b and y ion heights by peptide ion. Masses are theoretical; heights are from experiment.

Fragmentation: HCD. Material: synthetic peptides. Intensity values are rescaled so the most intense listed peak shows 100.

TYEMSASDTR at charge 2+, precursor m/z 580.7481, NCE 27
1) 175.119;3 [y1+]
2) 265.118;49 [b2+]
3) 276.167;22 [y2+]
4) 318.651;2 [y6++]
5) 391.194;4 [y3+]
6) 394.161;31 [b3+]
7) 478.226;13 [y4+]
8) 525.201;3 [b4+]
9) 530.224;4 [y9++]
10) 549.263;16 [y5+]
11) 612.233;2 [b5+]
12) 636.295;47 [y6+]
13) 767.335;56 [y7+]
14) 896.378;100 [y8+]
15) 1059.441;2 [y9+]

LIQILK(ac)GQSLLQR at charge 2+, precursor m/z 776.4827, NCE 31
1) 175.119;8 [y1+]
2) 227.175;17 [b2+]
3) 303.178;10 [y2+]
4) 355.234;69 [b3+]
5) 416.262;11 [y3+]
6) 468.318;23 [b4+]
7) 486.285;4 [y8++]
8) 529.346;7 [y4+]
9) 542.827;4 [y9++]
10) 581.402;6 [b5+]
11) 616.378;18 [y5+]
12) 744.436;12 [y6+]
13) 751.508;5 [b6+]
14) 801.458;100 [y7+]
15) 808.529;2 [b7+]
16) 971.563;77 [y8+]
17) 1084.647;70 [y9+]
18) 1197.731;40 [y10+]
19) 1325.790;18 [y11+]

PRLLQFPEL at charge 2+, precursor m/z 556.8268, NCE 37
1) 132.102;22 [y1+]
2) 254.161;15 [b2+]
3) 261.145;6 [y2+]
4) 304.698;17 [b5++]
5) 358.197;46 [y3+]
6) 367.245;6 [b3+]
7) 480.329;22 [b4+]
8) 505.266;3 [y4+]
9) 608.388;100 [b5+]
10) 755.456;95 [b6+]
11) 981.552;20 [b8+]

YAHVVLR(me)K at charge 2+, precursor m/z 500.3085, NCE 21
1) 147.113;1 [y1+]
2) 235.108;3 [b2+]
3) 317.230;2 [y2+]
4) 372.167;22 [b3+]
5) 383.258;100 [y6++]
6) 418.777;11 [y7++]
7) 427.256;12 [b7++]
8) 430.314;6 [y3+]
9) 471.235;13 [b4+]
10) 529.382;22 [y4+]
11) 570.303;4 [b5+]
12) 628.450;23 [y5+]
13) 683.388;2 [b6+]
14) 765.509;5 [y6+]
15) 853.504;2 [b7+]

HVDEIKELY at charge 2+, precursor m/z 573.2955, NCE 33
1) 182.081;43 [y1+]
2) 237.135;90 [b2+]
3) 295.165;31 [y2+]
4) 352.162;20 [b3+]
5) 361.695;2 [b6++]
6) 426.217;65 [b7++]
7) 481.204;71 [b4+]
8) 482.759;50 [b8++]
9) 552.303;21 [y4+]
10) 594.288;100 [b5+]
11) 665.387;6 [y5+]
12) 722.383;22 [b6+]
13) 794.429;4 [y6+]
14) 851.426;19 [b7+]
15) 909.456;19 [y7+]
16) 964.510;4 [b8+]
17) 1008.525;7 [y8+]

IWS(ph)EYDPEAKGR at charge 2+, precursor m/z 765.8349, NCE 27
1) 175.119;4 [y1+]
2) 232.140;12 [y2+]
3) 300.171;21 [b2+]
4) 329.188;4 [y6++]
5) 360.235;6 [y3+]
6) 431.272;10 [y4+]
7) 467.169;4 [b3+]
8) 532.754;3 [y9++]
9) 616.253;15 [y10++]
10) 657.368;100 [y6+]
11) 709.293;8 [y11++]
12) 772.395;29 [y7+]
13) 874.302;22 [b6+]
14) 935.458;20 [y8+]
15) 1064.501;12 [y9+]
16) 1231.499;21 [y10+]

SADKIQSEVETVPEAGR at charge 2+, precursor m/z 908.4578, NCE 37
1) 159.076;20 [b2+]
2) 175.119;17 [y1+]
3) 232.140;8 [y2+]
4) 274.103;20 [b3+]
5) 303.178;47 [y3+]
6) 402.198;26 [b4+]
7) 432.220;4 [y4+]
8) 515.282;64 [b5+]
9) 529.273;100 [y5+]
10) 628.341;18 [y6+]
11) 643.341;11 [b6+]
12) 644.325;1 [b12++]
13) 729.389;41 [y7+]
14) 771.910;2 [y14++]
15) 858.432;39 [y8+]
16) 957.500;49 [y9+]
17) 958.484;11 [b9+]
18) 1086.543;30 [y10+]
19) 1087.527;7 [b10+]
20) 1173.575;98 [y11+]
21) 1301.633;87 [y12+]
22) 1414.717;46 [y13+]